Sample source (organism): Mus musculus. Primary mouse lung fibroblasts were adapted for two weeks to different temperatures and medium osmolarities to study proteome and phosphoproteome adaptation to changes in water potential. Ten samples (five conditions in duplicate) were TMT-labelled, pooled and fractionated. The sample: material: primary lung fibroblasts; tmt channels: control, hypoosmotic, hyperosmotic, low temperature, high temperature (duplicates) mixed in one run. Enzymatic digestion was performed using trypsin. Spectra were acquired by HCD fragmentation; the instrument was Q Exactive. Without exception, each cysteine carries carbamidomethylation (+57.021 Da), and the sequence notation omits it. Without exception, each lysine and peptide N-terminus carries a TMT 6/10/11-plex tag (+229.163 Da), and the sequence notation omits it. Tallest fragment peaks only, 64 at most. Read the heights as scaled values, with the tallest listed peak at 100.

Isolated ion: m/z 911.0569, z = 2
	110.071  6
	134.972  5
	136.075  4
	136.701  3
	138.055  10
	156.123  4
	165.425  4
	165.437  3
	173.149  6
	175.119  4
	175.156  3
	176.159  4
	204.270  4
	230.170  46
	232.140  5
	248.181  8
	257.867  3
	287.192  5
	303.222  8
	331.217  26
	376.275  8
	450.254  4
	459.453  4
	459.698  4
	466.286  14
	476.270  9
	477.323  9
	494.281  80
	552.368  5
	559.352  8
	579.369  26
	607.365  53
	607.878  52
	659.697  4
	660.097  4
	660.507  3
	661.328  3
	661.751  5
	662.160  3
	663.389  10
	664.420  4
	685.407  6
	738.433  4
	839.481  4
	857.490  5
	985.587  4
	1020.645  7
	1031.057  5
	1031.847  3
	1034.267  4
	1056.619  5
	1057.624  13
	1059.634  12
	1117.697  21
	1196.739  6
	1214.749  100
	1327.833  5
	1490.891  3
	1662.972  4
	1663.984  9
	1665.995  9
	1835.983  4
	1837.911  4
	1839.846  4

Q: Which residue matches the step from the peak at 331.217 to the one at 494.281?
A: A difference of 163.064 is observed; it matches tyrosine (Y), residue mass 163.063.

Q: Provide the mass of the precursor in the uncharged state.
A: Taking the proton mass 1.00728 off the m/z and then multiplying by 2 gives 1820.099 Da.

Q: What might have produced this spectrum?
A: TYIPPKGETK
ID confidence: near certain

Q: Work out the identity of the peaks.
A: 376.275 y1, 477.323 y2, 663.389 y4, 1020.645 y5, 1117.697 y6, 559.352 y6^2, 1214.749 y7, 607.878 y7^2, 1327.833 y8, 664.420 y8^2, 1490.891 y9, 331.217 b1, 494.281 b2, 607.365 b3, 1196.739 y7-H2O, 476.270 b2-H2O, 303.222 a1, 466.286 a2, 579.369 a3, 552.368 internal-PPK, 738.433 internal-PPKGE, 839.481 internal-PPKGET, 136.075 Imm-Y, 230.170 intact tag

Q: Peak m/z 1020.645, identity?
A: The signal at m/z 1020.645 corresponds to y5, namely the last 5 residues (KGETK), charge 1+.

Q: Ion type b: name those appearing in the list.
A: b1, b2 and b3.

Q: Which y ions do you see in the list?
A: y1, y2, y4, y5, y6, y7, y8 and y9.

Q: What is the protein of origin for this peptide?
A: High mobility group protein B1 (Hmgb1, P63158), residues 77 to 86.